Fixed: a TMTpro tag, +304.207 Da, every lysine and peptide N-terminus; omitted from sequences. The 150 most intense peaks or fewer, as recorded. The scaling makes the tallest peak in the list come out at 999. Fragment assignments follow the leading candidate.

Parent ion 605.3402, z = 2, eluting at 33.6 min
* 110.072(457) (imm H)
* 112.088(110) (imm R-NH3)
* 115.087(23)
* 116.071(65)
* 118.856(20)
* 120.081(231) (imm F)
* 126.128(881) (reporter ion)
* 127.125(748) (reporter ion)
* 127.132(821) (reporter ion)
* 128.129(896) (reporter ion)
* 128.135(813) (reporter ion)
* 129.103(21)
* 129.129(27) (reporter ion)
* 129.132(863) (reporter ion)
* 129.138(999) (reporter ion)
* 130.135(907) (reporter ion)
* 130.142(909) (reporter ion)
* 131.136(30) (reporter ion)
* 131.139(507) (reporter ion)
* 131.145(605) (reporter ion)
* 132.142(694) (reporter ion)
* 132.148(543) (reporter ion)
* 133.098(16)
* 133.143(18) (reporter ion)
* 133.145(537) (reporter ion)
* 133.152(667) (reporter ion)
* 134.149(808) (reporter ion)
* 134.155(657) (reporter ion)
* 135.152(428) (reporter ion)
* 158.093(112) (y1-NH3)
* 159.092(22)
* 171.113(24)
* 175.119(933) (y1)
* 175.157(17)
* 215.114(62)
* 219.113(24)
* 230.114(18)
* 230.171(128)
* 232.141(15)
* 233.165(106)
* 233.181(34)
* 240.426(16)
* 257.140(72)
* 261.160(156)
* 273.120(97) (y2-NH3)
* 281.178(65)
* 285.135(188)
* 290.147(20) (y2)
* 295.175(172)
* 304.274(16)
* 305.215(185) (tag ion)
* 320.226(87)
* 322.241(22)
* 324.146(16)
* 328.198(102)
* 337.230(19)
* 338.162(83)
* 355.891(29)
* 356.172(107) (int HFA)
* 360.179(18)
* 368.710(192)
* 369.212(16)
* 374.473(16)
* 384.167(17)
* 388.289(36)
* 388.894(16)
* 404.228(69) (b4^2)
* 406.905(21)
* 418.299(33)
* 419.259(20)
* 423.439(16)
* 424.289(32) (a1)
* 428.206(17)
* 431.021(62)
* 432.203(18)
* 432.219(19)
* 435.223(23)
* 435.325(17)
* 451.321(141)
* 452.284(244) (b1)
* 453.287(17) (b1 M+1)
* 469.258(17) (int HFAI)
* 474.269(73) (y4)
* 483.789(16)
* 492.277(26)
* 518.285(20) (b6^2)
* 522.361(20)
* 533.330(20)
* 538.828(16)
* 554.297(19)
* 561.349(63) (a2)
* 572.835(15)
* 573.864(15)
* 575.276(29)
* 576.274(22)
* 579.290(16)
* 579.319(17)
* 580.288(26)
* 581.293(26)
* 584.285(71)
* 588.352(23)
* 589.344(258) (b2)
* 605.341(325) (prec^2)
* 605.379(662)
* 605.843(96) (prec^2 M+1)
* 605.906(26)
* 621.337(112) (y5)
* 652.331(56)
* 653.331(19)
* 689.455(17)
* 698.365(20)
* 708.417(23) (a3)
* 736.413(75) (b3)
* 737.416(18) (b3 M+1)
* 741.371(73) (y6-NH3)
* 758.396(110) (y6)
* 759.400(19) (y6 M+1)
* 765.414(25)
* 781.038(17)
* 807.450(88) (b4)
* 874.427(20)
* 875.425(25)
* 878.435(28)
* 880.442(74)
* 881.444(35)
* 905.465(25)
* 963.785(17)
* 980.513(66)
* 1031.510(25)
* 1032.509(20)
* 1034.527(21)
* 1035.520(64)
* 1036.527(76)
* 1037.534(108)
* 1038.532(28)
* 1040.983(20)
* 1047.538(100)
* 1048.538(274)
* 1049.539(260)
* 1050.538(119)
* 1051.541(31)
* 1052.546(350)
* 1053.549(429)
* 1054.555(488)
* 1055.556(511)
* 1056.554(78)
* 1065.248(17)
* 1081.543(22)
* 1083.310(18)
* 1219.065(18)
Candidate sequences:
#1 FHFAIDR | 99%
Theoretical neutral mass: 1208.6627 Da; Precursor mass error: +2.6 ppm; Explained intensity: 71%; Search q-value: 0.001; From protein: 5-oxoprolinase (Oplah, Q8K010); Position in protein: 8-14; Observed mass: 1208.666 Da; Order taken from the database: none

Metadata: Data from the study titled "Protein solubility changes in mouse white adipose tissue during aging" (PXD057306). The sample comes from Mus musculus. The study examines how protein solubility (the insoluble proteome) changes in mouse white adipose tissue with aging. Soluble and insoluble tissue fractions were labeled with 18-plex TMT, pooled into one mix, and analyzed as a series of basic pH reverse phase fractions. Tissue fractions run on short SDS gels, in-gel trypsin digestion, 18-plex TMT labeling, pooling, basic pH reverse phase fractionation; nano C18 90 min gradient, Q Exactive HF data-dependent HCD MS/MS. Proteolysis was carried out with trypsin. The spectra come from Q Exactive HF, and fragmentation was by HCD.